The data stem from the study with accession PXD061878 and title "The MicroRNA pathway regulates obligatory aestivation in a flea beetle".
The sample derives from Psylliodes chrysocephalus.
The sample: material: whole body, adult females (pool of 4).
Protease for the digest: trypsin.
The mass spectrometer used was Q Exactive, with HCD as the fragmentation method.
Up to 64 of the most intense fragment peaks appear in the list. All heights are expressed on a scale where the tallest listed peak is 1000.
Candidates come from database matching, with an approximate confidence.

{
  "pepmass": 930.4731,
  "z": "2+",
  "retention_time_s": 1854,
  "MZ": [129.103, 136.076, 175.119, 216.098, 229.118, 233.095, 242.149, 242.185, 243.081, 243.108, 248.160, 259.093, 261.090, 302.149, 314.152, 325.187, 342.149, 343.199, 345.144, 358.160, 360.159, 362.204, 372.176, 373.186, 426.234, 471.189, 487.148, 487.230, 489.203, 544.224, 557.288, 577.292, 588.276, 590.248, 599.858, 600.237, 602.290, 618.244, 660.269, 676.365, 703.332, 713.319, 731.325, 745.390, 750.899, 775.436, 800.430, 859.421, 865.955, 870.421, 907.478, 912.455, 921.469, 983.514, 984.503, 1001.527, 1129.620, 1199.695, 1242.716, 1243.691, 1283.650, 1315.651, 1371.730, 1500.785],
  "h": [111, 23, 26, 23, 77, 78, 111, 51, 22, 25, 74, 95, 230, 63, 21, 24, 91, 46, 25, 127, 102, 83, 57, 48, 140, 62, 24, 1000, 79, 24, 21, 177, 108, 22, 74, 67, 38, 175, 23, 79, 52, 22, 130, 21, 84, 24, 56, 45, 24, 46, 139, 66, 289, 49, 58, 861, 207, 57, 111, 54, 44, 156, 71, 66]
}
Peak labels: 1001.53 y9, 921.47 p-H2O 2+, 261.09 b2, 1129.62 y10, 577.29 y5, 618.24 b5, 731.33 b6, 358.16 VEE internal, 129.10 y1-H2O, 1242.72 y11, 360.16 b3, 259.09 EE internal, 342.15 b3-H2O, 750.90 y13 2+, 362.20 y3, 489.20 b4, 676.37 y6, 233.10 a2, 229.12 VE internal, 248.16 y2, 1371.73 y12, 600.24 b5-H2O, 1500.79 y13, 471.19 b4-H2O, 984.50 y9-NH3, 372.18 EEL internal, 800.43 y14 2+, 703.33 a6, 242.19 LK internal, 983.51 y9-H2O, 859.42 b7, 1283.65 b11, 243.11 QN internal, 865.96 y15 2+, 775.44 y7, 216.10 SQ internal, 590.25 a5, 243.08 b2-H2O, 713.32 b6-H2O
Possible identities:
#1 EMVEELKPEVVSQNTK	firm
Chemical formula: C79H134N20O29S
Theoretical neutral mass: 1858.9346 Da
Explained intensity: 63%
Bonds covered: 12 of 15
Neutral mass: 1858.932 Da
Order taken from the database: P8-E9, S12-Q13, T15-K16